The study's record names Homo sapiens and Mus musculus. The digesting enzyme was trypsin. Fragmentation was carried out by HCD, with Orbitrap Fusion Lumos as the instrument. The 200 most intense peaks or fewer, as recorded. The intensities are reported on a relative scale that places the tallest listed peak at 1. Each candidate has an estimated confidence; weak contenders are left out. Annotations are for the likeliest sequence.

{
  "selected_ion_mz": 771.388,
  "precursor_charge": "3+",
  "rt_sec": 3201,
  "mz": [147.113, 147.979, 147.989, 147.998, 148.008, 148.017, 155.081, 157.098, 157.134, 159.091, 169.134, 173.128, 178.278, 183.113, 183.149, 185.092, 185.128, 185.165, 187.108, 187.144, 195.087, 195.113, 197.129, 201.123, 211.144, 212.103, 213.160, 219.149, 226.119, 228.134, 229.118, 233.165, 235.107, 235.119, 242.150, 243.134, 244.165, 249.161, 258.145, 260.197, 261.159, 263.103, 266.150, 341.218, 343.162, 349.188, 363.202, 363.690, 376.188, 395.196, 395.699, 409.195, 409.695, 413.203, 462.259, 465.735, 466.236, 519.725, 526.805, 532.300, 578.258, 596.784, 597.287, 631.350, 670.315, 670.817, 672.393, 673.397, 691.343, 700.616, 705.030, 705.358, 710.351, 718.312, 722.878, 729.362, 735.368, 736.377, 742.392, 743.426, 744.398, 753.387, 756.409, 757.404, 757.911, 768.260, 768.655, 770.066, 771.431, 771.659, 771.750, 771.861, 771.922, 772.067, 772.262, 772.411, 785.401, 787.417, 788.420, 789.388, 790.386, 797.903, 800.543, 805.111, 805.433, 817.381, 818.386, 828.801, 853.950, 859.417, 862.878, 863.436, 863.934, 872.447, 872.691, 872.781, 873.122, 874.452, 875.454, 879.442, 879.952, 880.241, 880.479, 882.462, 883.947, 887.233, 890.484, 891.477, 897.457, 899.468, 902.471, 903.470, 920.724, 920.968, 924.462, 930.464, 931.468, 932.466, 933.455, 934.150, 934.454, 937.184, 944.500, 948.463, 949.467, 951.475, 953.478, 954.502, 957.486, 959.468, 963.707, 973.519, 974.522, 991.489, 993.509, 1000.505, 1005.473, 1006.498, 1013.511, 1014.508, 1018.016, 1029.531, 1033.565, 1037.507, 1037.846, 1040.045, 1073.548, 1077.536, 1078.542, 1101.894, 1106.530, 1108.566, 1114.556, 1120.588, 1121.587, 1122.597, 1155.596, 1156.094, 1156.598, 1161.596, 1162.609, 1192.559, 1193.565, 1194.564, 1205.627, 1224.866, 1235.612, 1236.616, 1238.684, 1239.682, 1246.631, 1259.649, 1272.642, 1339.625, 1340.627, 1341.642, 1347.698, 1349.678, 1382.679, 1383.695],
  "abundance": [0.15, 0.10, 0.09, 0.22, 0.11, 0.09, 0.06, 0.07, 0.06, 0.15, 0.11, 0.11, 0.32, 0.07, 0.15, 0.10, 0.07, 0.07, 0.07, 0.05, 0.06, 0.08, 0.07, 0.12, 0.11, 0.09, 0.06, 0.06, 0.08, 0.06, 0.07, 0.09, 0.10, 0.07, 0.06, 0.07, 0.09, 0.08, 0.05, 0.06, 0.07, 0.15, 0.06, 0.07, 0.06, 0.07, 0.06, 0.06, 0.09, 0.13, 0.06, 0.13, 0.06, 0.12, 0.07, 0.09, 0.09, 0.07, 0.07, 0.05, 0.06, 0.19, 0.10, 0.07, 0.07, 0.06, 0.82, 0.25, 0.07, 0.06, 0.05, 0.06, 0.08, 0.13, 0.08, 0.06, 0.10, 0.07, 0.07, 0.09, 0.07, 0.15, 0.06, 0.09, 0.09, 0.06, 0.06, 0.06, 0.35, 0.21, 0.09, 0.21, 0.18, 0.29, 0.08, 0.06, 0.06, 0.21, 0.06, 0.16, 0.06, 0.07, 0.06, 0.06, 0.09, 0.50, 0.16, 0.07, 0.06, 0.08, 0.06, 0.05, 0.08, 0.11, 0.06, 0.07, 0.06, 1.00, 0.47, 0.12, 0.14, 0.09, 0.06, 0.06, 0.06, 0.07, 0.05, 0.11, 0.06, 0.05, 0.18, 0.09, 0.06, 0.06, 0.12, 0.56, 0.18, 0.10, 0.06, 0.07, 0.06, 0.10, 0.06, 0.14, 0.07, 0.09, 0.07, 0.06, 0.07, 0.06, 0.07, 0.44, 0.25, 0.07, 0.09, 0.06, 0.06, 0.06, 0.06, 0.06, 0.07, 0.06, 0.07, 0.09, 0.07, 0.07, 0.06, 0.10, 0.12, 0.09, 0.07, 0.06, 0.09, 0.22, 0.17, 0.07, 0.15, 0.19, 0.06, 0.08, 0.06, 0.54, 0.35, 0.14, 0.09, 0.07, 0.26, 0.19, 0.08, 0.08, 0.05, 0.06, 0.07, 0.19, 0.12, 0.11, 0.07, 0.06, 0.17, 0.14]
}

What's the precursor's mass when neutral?
2311.142 Da, i.e. (m/z − 1.00728) × 3.

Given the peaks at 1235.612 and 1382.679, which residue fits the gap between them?
The interval measures 147.067 and matches phenylalanine (F), residue mass 147.068.

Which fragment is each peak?
y1 +K at 147.113, y2 +L at 260.197, y4 +SD at 462.259, y6 +PL at 672.393, y7 +D at 787.417, y8 +S at 874.452, y9 +V at 973.519, y10 +F at 1120.588, y11 +D at 1235.612, y12 +F at 1382.679, b5 at 718.312, b6 +V at 817.381, b6++ at 409.195, b7 +L at 930.464, b7++ at 465.735, b8 +F at 1077.536, b9 +D at 1192.559, b9++ at 596.784, b10 +F at 1339.625, b10++ at 670.315, a6 at 789.388, a7 at 902.471, int(LS-CO) at 173.128, int(LS-H2O) at 183.113, int(PL-CO) at 183.149, int(VL-CO) at 185.165, int(VS) at 187.108, int(LS) at 201.123, int(PL) at 211.144, int(VL) at 213.160, int(DL) at 229.118, int(LF-CO) at 233.165, int(FD-CO) at 235.107, int(LF) at 261.159, int(FD) at 263.103, int(LFD) at 376.188, int(SDPL) at 413.203, b6++ iso1 at 409.695, b7++ iso1 at 466.236, b9++ iso1 at 597.287, b10++ iso1 at 670.817, y6 iso1 at 673.397, y7 iso1 at 788.420, a6 iso1 at 790.386, b6 iso1 at 818.386, y8 iso1 at 875.454, a7 iso1 at 903.470, b7 iso1 at 931.468, b7 iso2 at 932.466, y9 iso1 at 974.522, b8 iso1 at 1078.542, y10 iso1 at 1121.587, y10 iso2 at 1122.597, b9 iso1 at 1193.565, b9 iso2 at 1194.564, y11 iso1 at 1236.616, b10 iso1 at 1340.627

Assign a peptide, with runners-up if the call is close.
LRQC[+57.0215]C[+57.0215]VLFDFVSDPLSDLK [very strong]

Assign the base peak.
m/z 874.452 corresponds to y8, i.e. the last 8 residues (SDPLSDLK), charge 1+.